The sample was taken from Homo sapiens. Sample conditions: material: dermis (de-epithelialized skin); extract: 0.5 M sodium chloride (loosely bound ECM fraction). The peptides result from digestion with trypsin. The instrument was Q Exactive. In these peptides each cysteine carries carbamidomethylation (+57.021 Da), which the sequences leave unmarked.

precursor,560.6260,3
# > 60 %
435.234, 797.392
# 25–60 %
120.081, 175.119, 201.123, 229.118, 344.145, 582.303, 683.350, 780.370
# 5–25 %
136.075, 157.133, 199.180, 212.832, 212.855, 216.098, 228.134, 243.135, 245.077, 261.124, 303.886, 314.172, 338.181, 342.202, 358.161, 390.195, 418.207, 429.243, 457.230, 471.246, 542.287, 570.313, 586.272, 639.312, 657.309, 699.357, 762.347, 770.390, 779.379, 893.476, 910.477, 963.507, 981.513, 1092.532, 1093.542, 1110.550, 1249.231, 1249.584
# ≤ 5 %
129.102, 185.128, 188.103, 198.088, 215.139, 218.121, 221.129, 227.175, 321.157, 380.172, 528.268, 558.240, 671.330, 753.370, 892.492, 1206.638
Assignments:
y_1 +R: 175.12
y_2 +Y: 338.18
y_3 +P: 435.23
y_3^2: 218.12
y_4 +F: 582.30
y_5 +T: 683.35
y_6 +N: 797.39
y_7 +I: 910.48
y_8 +A: 981.51
y_9 +E: 1110.55
b_2 +VE: 229.12
b_3 +D: 344.15
b_4 +I: 457.23
b_5 +I: 570.31
b_6 +E: 699.36
b_7 +A: 770.39
y_2-NH3: 321.16
y_3-NH3: 418.21
y_6-H2O: 779.38
y_6-NH3: 780.37
y_6-H2O^2: 390.20
y_8-H2O: 963.51
a_2: 201.12
int. AI-CO: 157.13
int. AI: 185.13
int. NT-CO: 188.10
int. NT-H2O: 198.09
int. II-CO: 199.18
int. IE-CO: 215.14
int. NT: 216.10
int. II: 227.18
int. IN: 228.13
int. IE: 243.14
int. ED: 245.08
int. PY: 261.12
int. IEA: 314.17
int. DII: 342.20
int. EDI: 358.16
int. EDII: 471.25
immonium F: 120.08
immonium Y: 136.08
Shortlist:
#1 VEDIIEAINTFPYR (0.99)
Modified residues: none; Elemental formula: C77H118N18O24; Theoretical neutral mass: 1678.8566 Da; Error: -0.3 ppm; Bond coverage: 12 of 13; Protein's organism: Homo sapiens; Order taken from the database: V1-E2